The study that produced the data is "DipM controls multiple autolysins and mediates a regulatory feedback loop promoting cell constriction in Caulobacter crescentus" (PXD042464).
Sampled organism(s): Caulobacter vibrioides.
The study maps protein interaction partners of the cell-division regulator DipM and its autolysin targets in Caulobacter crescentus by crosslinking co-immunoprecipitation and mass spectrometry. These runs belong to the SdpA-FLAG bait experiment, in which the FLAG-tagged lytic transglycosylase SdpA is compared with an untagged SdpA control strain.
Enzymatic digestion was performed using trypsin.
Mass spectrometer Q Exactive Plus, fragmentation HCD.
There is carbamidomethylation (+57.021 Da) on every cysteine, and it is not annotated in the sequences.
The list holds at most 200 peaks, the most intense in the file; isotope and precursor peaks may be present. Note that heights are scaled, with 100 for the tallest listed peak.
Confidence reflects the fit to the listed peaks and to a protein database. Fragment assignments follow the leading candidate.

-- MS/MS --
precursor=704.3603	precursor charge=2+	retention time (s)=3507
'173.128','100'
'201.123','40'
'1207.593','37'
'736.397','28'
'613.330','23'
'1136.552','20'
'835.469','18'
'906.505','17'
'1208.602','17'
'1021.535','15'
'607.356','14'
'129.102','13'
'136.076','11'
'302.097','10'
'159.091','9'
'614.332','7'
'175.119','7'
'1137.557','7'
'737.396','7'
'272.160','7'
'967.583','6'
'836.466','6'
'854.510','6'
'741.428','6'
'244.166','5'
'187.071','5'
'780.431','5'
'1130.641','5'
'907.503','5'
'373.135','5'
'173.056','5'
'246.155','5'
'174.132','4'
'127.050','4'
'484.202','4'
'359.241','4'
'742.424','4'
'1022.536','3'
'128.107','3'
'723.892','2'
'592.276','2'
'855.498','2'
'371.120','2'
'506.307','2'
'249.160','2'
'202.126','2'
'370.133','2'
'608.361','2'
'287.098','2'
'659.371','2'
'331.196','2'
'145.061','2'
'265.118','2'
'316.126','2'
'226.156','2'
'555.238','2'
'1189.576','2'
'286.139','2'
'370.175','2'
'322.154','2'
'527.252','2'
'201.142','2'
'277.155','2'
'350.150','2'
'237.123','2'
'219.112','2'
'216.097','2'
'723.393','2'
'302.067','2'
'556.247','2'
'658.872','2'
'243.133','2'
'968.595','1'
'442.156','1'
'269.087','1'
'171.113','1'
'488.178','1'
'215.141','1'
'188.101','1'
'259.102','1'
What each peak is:
y1 +R 175.119
y2 +A 246.155
y3 +L 359.241
y4 +F 506.307
y5 +T 607.356
y6 +E 736.397
y7 +V 835.469
y8 +A 906.505
y9 +D 1021.535
y10 +D 1136.552
y11 +A 1207.593
b2 +SI 201.123
b3 +A 272.160
y11-H2O 1189.576
b5-H2O 484.202
b6-H2O 555.238
a2 173.128
a3 244.166
internal AV 171.113
internal AD 187.071
internal DAV 286.139
internal ADD 302.097
internal ADDA 373.135
a2 isotope 174.132
b2 isotope 202.126
y5 isotope 608.361
y6 isotope 737.396
y7 isotope 836.466
y8 isotope 907.503
y9 isotope 1022.536
y10 isotope 1137.557
y11 isotope 1208.602
Peptide call: SIADDAVETFLAR (near certain, 99%)
Mods: none | Molecular formula: C61H98N16O22 | Precursor error: +1.3 ppm | Share of listed intensity explained: 71% | Bonds covered: 11 of 12 | From protein: TetR-family transcriptional regulator (CCNA_00967, A0A0H3C628) | Species: Caulobacter vibrioides